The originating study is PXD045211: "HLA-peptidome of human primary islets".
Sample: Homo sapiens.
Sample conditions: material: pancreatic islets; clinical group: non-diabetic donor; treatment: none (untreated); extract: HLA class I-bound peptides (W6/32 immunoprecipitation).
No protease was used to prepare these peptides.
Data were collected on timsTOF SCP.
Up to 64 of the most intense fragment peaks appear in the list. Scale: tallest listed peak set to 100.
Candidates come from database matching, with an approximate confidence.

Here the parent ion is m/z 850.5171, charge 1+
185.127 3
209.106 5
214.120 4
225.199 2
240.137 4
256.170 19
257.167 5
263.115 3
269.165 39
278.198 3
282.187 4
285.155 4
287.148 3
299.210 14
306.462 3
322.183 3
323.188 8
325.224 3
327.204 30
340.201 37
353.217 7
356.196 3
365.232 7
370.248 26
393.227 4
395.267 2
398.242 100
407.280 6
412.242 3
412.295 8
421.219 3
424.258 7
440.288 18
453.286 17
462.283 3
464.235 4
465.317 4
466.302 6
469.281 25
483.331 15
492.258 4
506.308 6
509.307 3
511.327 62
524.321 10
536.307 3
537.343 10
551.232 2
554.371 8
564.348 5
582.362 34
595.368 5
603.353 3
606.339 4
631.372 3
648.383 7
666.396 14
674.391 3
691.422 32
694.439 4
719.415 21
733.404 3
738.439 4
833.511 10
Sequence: ALAAALAHI (confidence 99%)
Modifications: none
Chemical formula: C39H67N11O10
Monoisotopic mass: 849.5072 Da
Mass error: +3.0 ppm
Explained intensity: 71%
Backbone bonds with an ion: 7 of 8
Residues whose order the peaks leave open: A1-L2
Peaks accounted for:
185.127: b2+
209.106: AH internal
214.120: AAA internal
256.170: b3+
269.165: y2+
299.210: a4+
327.204: b4+
340.201: y3+
370.248: a5+
393.227: ALAH internal
398.242: b5+
453.286: y4+
483.331: a6+
511.327: b6+
524.321: y5+
554.371: a7+
564.348: b7-H2O+
582.362: b7+
595.368: y6+
666.396: y7+
691.422: a8+
719.415: b8+
833.511: precursor-NH3+